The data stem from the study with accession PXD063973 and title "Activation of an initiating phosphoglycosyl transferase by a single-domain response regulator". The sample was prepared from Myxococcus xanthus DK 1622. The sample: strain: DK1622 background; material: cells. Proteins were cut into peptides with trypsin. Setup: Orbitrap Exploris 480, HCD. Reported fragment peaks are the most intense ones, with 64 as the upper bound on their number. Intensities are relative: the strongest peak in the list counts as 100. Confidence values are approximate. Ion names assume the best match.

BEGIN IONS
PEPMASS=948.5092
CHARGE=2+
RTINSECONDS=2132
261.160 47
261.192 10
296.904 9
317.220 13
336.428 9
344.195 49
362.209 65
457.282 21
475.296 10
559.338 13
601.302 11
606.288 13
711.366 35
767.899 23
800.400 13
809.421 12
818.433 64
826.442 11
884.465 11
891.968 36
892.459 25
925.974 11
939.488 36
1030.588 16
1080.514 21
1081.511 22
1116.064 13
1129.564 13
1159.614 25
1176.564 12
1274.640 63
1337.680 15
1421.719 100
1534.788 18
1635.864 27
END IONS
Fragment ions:
- 317.22: y3 +AVK
- 559.34: y5 +LE
- 1030.59: y9
- 1159.61: y10 +E
- 1274.64: y11 +D
- 1421.72: y12 +F
- 711.37: y12^2+
- 1534.79: y13 +I
- 767.90: y13^2+
- 1635.86: y14 +T
- 818.43: y14^2+
- 891.97: y15^2+ +F
- 261.16: b2 +IF
- 362.21: b3 +T
- 475.30: b4 +I
- 1337.68: b11
- 809.42: y14-18^2+
- 344.20: b3-18
- 457.28: b4-18
- 939.49: prec-18^2+
Candidate sequences: {"IFTIFDEEDKVLEAVK": 0.90}
Elemental formula: C88H138N18O28 | Calculated monoisotopic mass: 1894.9928 Da | Precursor mass error: +5.8 ppm | Bond coverage: 9 of 15 | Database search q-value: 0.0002 | Source protein: DNA-binding response regulator, LuxR family (MXAN_4072, Q1D523) | Location: 95-110 | Protein's organism: Myxococcus xanthus | Measured neutral mass: 1895.004 Da | Specificity: one end was not made by the enzyme | Order taken from the database: E8-V11, L12-E13, A14-K16